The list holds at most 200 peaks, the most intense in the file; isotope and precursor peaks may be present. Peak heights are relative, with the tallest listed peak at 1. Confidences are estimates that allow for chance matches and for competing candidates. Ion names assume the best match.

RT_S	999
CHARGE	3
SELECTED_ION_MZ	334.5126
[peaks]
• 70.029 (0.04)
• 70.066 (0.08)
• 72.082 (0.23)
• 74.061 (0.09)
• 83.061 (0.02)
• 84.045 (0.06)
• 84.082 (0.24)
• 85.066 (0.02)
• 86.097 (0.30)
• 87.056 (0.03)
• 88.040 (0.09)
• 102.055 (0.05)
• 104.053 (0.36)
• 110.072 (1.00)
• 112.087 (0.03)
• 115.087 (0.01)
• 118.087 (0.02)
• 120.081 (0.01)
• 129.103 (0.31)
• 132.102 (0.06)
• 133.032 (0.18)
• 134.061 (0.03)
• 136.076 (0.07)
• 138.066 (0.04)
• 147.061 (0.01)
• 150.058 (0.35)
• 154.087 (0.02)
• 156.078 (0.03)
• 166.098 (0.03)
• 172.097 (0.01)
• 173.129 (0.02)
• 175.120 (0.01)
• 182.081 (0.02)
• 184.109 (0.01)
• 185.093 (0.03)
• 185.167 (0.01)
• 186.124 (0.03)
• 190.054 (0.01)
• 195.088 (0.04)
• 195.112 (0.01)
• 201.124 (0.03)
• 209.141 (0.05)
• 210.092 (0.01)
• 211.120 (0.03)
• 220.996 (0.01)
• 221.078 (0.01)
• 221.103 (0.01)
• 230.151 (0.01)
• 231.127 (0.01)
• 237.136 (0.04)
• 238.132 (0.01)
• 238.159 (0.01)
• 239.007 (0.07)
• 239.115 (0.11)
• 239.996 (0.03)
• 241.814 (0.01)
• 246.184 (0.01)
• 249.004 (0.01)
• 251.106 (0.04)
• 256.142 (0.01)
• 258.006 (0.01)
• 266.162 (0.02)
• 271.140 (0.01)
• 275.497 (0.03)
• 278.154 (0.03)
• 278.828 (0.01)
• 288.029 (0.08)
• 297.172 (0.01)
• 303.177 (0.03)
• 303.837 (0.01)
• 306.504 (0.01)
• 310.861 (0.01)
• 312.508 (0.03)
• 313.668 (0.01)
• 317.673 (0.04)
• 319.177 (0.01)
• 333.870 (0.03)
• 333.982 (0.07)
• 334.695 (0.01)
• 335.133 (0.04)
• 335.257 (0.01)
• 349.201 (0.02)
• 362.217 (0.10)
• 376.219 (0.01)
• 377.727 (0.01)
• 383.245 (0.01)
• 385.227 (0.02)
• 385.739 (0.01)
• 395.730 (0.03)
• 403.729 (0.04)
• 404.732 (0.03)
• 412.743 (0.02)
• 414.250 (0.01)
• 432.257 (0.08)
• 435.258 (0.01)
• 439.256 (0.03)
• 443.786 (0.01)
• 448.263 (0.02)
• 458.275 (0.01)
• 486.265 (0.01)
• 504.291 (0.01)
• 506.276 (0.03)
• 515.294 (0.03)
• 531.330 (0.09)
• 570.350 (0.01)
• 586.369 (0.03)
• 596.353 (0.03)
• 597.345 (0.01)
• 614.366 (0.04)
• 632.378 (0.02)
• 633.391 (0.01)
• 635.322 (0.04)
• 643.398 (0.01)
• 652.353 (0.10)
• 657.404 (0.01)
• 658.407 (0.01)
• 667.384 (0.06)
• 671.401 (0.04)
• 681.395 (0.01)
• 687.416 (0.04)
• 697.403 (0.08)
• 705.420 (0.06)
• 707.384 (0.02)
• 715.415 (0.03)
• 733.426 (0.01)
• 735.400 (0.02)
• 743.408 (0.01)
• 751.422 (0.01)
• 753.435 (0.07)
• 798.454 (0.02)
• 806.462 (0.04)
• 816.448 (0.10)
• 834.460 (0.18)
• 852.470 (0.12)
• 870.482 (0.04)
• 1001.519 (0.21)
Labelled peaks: 72.082 = imm(V), 74.061 = imm(T), 84.045 = imm(E-18), 84.082 = imm(K-17), 102.055 = imm(E), 104.053 = imm(M), 110.072 = imm(H), 112.087 = imm(R-17), 150.058 = y1, 184.109 = b3^2, 211.120 = a2, 221.103 = b2-18, 239.115 = b2, 251.106 = y2, 317.673 = b5-18^2, 349.201 = b3-18, 414.250 = internal KER, 486.265 = internal ERVT, 506.276 = y4, 515.294 = internal TKER, 635.322 = y5, 652.353 = b5, 751.422 = b6, 834.460 = b7-18, 852.470 = b7, 1001.519 = p
Proposed sequence: HTKERVTM (0.99)
Mods: none | Elemental formula: C41H72N14O13S | Calculated monoisotopic mass: 1000.5124 Da | Precursor mass error: +3.6 ppm | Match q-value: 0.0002 | Source protein: Serine/threonine-protein kinase 38 (STK38, Q15208) | Position in protein: 15-22 | Organism: Homo sapiens | Neutral mass: 1000.516 Da

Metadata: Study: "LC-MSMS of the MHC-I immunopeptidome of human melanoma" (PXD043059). Sample source (organism): Homo sapiens. Conditions of this sample: extract: MHC class I immunoprecipitated peptides. The experiment did not involve protease digestion of the sample. Mass spectrometer used: orbitrap.